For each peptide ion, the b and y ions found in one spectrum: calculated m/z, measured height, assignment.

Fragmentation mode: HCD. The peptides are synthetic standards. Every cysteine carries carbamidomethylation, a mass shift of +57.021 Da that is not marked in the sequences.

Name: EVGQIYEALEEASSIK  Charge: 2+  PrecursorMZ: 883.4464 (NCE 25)
147.113; 4 "y1" | 229.118; 11 "b2" | 260.197; 2 "y2"
286.140; 2 "b3" | 347.229; 6 "y3" | 414.198; 28 "b4"
434.261; 11 "y4" | 505.298; 9 "y5" | 527.282; 26 "b5"
620.309; 1 "y11^2+" | 634.341; 12 "y6" | 676.851; 2 "y12^2+"
690.346; 6 "b6" | 740.880; 2 "y13^2+" | 763.383; 24 "y7"
769.391; 5 "y14^2+" | 818.925; 1 "y15^2+" | 819.388; 4 "b7"
876.467; 22 "y8" | 890.425; 4 "b8" | 947.504; 35 "y9"
1003.509; 3 "b9" | 1076.547; 38 "y10" | 1132.552; 2 "b10"
1239.610; 100 "y11" | 1332.632; 2 "b12" | 1352.694; 35 "y12"
1480.753; 2 "y13" | 1537.774; 11 "y14"

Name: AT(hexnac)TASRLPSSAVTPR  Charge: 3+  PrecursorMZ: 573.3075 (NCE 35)
175.119; 29 "y1" | 272.172; 29 "y2" | 373.219; 18 "y3"
472.288; 13 "y4" | 542.317; 5 "y10^2+" | 543.325; 14 "y5"
585.833; 21 "y11^2+" | 588.299; 24 "b10^2+" | 621.352; 32 "y12^2+"
630.357; 11 "y6" | 671.875; 87 "y13^2+" | 717.389; 14 "y7"
772.402; 13 "b14^2+" | 814.442; 100 "y8" | 927.526; 36 "y9"

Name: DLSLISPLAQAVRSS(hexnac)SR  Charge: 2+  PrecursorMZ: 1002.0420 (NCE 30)
175.119; 4 "y1" | 229.118; 2 "b2" | 316.150; 6 "b3"
429.234; 5 "b4" | 542.318; 2 "b5" | 629.350; 3 "b6"
639.294; 3 "y4" | 687.870; 5 "y11^2+" | 731.386; 6 "y12^2+"
787.928; 2 "y13^2+" | 844.471; 3 "y14^2+" | 887.987; 4 "y15^2+"
944.529; 100 "y16^2+" | 1374.734; 2 "y11" | 1461.766; 2 "y12"

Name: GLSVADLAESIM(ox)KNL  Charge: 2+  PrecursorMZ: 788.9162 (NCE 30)
132.102; 8 "y1" | 171.113; 62 "b2" | 246.145; 15 "y2"
258.145; 100 "b3" | 357.213; 21 "b4" | 374.240; 23 "y3"
428.250; 13 "b5" | 521.275; 58 "y4" | 543.277; 19 "b6"
634.359; 13 "y5" | 656.361; 19 "b7" | 721.391; 44 "y6"
723.369; 4 "b14^2+" | 727.398; 15 "b8" | 850.434; 35 "y7"
856.441; 12 "b9" | 921.471; 65 "y8" | 943.473; 6 "b10"
1034.555; 29 "y9" | 1149.582; 44 "y10" | 1203.593; 15 "b12"
1220.619; 60 "y11" | 1319.688; 8 "y12" | 1406.720; 10 "y13"

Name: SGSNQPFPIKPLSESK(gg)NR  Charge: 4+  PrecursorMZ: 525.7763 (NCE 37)
145.061; 12 "b2" | 175.119; 4 "y1" | 232.093; 4 "b3"
289.162; 7 "y2" | 346.136; 7 "b4" | 461.597; 3 "y11^3+"
474.194; 24 "b5" | 522.775; 10 "y8^2+" | 531.300; 6 "y3"
571.247; 10 "b6" | 586.823; 24 "y9^2+" | 618.332; 18 "y4"
643.365; 1 "y10^2+" | 691.891; 18 "y11^2+" | 747.374; 7 "y5"
765.425; 4 "y12^2+" | 813.952; 2 "y13^2+" | 834.406; 20 "y6"
947.490; 8 "y7" | 1044.543; 100 "y8" | 1172.638; 8 "y9"
1285.722; 1 "y10" | 1382.775; 2 "y11"

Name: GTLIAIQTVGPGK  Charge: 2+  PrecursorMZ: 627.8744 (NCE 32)
147.113; 3 "y1" | 159.076; 5 "b2" | 204.134; 3 "y2"
272.160; 35 "b3" | 301.187; 30 "y3" | 358.208; 66 "y4"
385.245; 9 "b4" | 400.237; 2 "y8^2+" | 456.282; 12 "b5"
457.277; 19 "y5" | 492.298; 1 "y10^2+" | 558.325; 25 "y6"
569.366; 2 "b6" | 686.383; 30 "y7" | 799.467; 50 "y8"
870.504; 100 "y9" | 983.588; 25 "y10" | 1096.672; 3 "y11"

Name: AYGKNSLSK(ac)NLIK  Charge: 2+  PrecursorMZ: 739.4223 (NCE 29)
147.113; 27 "y1" | 235.108; 14 "b2" | 260.197; 19 "y2"
373.281; 4 "y3" | 420.224; 10 "b4" | 487.324; 10 "y4"
534.267; 18 "b5" | 553.285; 18 "b10^2+" | 593.861; 31 "y10^2+"
609.828; 25 "b11^2+" | 621.299; 9 "b6" | 622.372; 89 "y11^2+"
657.429; 12 "y5" | 703.904; 26 "y12^2+" | 734.383; 12 "b7"
744.461; 44 "y6" | 857.545; 23 "y7" | 944.578; 57 "y8"
991.521; 4 "b9" | 1058.620; 100 "y9" | 1105.564; 12 "b10"
1218.648; 13 "b11" | 1243.737; 26 "y11" | 1331.732; 5 "b12"

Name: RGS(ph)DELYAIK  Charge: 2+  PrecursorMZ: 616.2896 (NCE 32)
147.113; 96 "y1" | 214.130; 12 "b2" | 260.197; 51 "y2"
331.234; 31 "y3" | 369.645; 4 "b6^2+" | 451.176; 8 "b7^2+"
486.695; 3 "b8^2+" | 494.297; 10 "y4" | 496.155; 14 "b4"
607.381; 5 "y5" | 625.198; 27 "b5" | 736.424; 8 "y6"
738.282; 84 "b6" | 851.451; 6 "y7" | 901.345; 71 "b7"
972.382; 100 "b8" | 1085.466; 23 "b9"

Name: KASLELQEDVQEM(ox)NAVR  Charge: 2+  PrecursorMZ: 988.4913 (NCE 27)
175.119; 67 "y1" | 400.255; 33 "b4" | 529.298; 67 "b5"
606.303; 33 "y5" | 642.382; 100 "b6" | 735.345; 33 "y6"
770.441; 33 "b7" | 863.404; 67 "y7" | 899.483; 33 "b8"
962.472; 67 "y8" | 1014.510; 67 "b9" | 1077.499; 67 "y9"
1206.542; 67 "y10" | 1334.600; 67 "y11" | 1447.685; 33 "y12"

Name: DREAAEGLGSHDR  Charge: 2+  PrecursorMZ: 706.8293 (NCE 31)
175.119; 36 "y1" | 272.135; 5 "b2" | 290.146; 3 "y2"
401.178; 5 "b3" | 514.237; 1 "y4" | 562.260; 3 "b11^2+"
571.258; 6 "y5" | 619.773; 5 "b12^2+" | 649.316; 100 "y12^2+"
672.295; 10 "b6" | 684.342; 3 "y6" | 741.364; 17 "y7"
870.406; 4 "y8" | 941.444; 5 "y9" | 986.454; 2 "b10"
1012.481; 6 "y10" | 1123.513; 4 "b11" | 1141.523; 9 "y11"
1238.540; 29 "b12"

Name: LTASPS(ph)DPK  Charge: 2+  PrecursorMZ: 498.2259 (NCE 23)
147.113; 10 "y1" | 215.139; 73 "b2" | 244.166; 51 "y2"
373.208; 14 "b4" | 391.160; 4 "y7^2+" | 441.684; 7 "y8^2+"
623.244; 22 "y5" | 710.276; 24 "y6" | 752.286; 17 "b7"
781.313; 100 "y7" | 882.360; 24 "y8"

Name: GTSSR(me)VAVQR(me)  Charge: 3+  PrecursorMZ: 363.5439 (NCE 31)
159.076; 7 "b2" | 189.135; 10 "y1" | 317.193; 8 "y2"
378.746; 2 "y6^2+" | 416.262; 11 "y3" | 422.262; 20 "y7^2+"
465.778; 100 "y8^2+" | 487.299; 14 "y4" | 503.257; 1 "b5"
516.301; 1 "y9^2+" | 586.367; 12 "y5"